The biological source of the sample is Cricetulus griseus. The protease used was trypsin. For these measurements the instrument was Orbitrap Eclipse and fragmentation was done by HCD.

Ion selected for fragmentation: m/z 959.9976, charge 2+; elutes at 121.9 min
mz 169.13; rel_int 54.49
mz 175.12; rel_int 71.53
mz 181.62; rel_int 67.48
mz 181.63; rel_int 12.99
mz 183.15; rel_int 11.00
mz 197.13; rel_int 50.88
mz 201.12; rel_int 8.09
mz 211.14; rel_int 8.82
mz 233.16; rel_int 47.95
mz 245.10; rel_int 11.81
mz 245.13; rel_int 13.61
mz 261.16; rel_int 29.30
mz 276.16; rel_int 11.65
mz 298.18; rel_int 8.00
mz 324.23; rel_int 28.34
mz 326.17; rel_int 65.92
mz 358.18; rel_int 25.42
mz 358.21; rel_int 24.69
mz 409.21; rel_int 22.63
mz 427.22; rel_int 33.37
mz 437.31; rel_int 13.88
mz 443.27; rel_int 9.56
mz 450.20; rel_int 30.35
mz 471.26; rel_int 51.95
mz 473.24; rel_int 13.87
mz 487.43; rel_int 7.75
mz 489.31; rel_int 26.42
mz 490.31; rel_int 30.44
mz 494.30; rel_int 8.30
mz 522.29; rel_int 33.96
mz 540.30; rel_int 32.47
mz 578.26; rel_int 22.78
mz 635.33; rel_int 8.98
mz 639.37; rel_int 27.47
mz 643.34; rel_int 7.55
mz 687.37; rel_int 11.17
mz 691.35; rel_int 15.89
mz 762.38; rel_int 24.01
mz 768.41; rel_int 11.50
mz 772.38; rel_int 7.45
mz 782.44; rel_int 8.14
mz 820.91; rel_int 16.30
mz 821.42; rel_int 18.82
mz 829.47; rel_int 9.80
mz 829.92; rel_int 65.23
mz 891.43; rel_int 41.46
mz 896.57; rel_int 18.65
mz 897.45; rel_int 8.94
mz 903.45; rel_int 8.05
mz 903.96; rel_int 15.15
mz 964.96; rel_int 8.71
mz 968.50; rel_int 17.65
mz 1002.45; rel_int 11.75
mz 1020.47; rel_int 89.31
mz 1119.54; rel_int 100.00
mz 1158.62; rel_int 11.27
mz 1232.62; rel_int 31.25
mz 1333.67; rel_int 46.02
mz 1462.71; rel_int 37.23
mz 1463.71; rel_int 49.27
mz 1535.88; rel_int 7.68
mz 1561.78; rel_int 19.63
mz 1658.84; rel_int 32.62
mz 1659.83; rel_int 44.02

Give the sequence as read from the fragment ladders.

Neutral precursor mass: 1917.981 Da, from m/z 959.9976 at charge 2+.

From the C-terminus, the y series, with water plus one proton (19.018) as its origin:
y2 276.16: +257.14 = perhaps E + K, or R + T (order unknown)
y ion 450.20: +174.04 = residues not identified by this step
y ion 578.26: +128.06 = Q
y ion 691.35: +113.09 = L/I
y ion 762.38: +71.03 = A
y ion 891.43: +129.05 = E
y ion 1020.47: +129.04 = E
y ion 1119.54: +99.07 = V
y ion 1232.62: +113.08 = L/I
y ion 1333.67: +101.05 = T
y ion 1462.71: +129.04 = E
y ion 1561.78: +99.07 = V
y ion 1658.84: +97.06 = P
Spacing between the final y ion and MH+: 260.15 = perhaps F + L/I (order unknown)

Take a proton (1.007) as the start and read the b series from the N-terminus:
b2 261.16: +260.15 = perhaps F + L/I (order unknown)
b3 358.21: +97.05 = P
b ion 687.37: +329.16 = residues not identified by this step

Together the steps give (260.15 Da)PVETLVEEALQ(174.04 Da)(257.14 Da), with each open stretch written as its mass. Each L may be isoleucine.

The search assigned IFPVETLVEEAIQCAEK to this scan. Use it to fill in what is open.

IF accounts for the 260.15 gap (calc. 260.152).
CA accounts for the 174.04 gap (calc. 174.046).
EK accounts for the 257.14 gap (calc. 257.138).
Peptide mass: 1917.976 Da (calculated).

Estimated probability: 99%
Fragment annotation:
- 276.16: y2
- 450.20: y4
- 578.26: y5
- 691.35: y6
- 762.38: y7
- 891.43: y8
- 1020.47: y9
- 1119.54: y10
- 1232.62: y11
- 1333.67: y12
- 1462.71: y13
- 1561.78: y14
- 1658.84: y15
- 829.92: y15++
- 903.45: y16++
- 261.16: b2
- 358.21: b3
- 687.37: b6
- 1002.45: y9-H2O
- 820.91: y15-H2O++
- 782.44: b7-H2O
- 233.16: a2
- 169.13: internal PV-CO
- 197.13: internal PV
- 245.13: internal FP
- 326.17: internal PVE
- 427.22: internal PVET
- 473.24: internal FPVE
- 540.30: internal PVETL
- 639.37: internal PVETLV
- 821.42: y15-H2O++ M+1
- 903.96: y16++ M+1
- 1463.71: y13 M+1
- 1659.83: y15 M+1